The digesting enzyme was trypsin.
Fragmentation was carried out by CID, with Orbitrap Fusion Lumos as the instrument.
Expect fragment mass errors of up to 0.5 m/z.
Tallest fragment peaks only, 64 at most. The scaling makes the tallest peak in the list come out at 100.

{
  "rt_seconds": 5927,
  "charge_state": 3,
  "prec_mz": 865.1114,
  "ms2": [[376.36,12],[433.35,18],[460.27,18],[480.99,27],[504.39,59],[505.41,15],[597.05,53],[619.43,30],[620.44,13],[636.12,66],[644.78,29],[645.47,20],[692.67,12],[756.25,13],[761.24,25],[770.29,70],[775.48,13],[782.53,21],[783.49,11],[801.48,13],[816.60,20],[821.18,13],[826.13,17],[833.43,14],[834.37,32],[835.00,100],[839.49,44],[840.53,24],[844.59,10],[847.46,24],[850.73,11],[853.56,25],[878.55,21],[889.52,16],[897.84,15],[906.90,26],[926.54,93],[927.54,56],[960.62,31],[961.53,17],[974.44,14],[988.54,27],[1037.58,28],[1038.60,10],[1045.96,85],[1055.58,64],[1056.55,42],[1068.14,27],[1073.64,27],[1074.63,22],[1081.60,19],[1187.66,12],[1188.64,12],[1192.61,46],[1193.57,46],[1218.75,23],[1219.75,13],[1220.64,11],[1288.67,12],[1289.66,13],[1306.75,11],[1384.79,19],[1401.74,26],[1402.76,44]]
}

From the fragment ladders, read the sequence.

The precursor's neutral mass is 2592.312 Da, given m/z 865.1114 and charge 3+.

y ladder as read from the C-terminus, with water plus a proton (19.018) as the base:
y1 376.36: +357.34 = K(+229.16)
y2 433.35: +56.99 = G
y3 504.39: +71.04 = A
y4 619.43: +115.04 = D
y5 782.53: +163.10 = Y
y6 839.49: +56.96 = G
y7 926.54: +87.05 = S
y8 1055.58: +129.04 = E
y9 1192.61: +137.03 = H
The last y ion falls 1400.71 short of MH+, which corresponds to an unresolved gap

From the N-terminus, the b series, with one proton (1.007) as its origin:
b2 460.27: +459.26 = a gap (could be D + D, or E + T, or M + V, after taking off the terminal +229.16, in either order)
b? 775.48: +315.21 = a gap (could be E + W, in either order)
b? 889.52: +114.04 = N
b? 960.62: +71.10 = A
b? 1073.64: +113.02 = L/I
b? 1187.66: +114.02 = N
b? 1288.67: +101.01 = T
b? 1401.74: +113.07 = L/I

From these steps alone: (459.26 Da)(315.21 Da)NALNTLHESGYDAGK(+229.16). Any L could be I.

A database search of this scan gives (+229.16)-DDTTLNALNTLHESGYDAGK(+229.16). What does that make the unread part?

- (+229.16)-DD: calculated 459.217, observed 459.26
- TTL: calculated 315.179, observed 315.21
Whole peptide: calculated 2592.307 Da, measured 2592.312.

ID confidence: almost certain, 99%
Matched peaks: y1 = 376.36, y2 = 433.35, b2 = 460.27, y3 = 504.39, y3 isotope = 505.41, y9^2+ = 597.05, y4 = 619.43, y4 isotope = 620.44, b10-H2O^2+ = 636.12, b11-H2O^2+ = 692.67, y12^2+ or b12-H2O^2+ = 761.24, b12^2+ = 770.29, b5 = 775.48, y5 = 782.53, y5 isotope = 783.49, b13^2+ = 834.37, y6 = 839.49, y6 isotope = 840.53, b6 = 889.52, y7 = 926.54, y7 isotope = 927.54, b7 = 960.62, b7 isotope = 961.53, y8-H2O = 1037.58, y8-H2O isotope = 1038.60, b17^2+ = 1045.96, y8 = 1055.58, y8 isotope = 1056.55, b8 = 1073.64, b8 isotope = 1074.63, b9 = 1187.66, y9 = 1192.61, b10 = 1288.67, b11 = 1401.74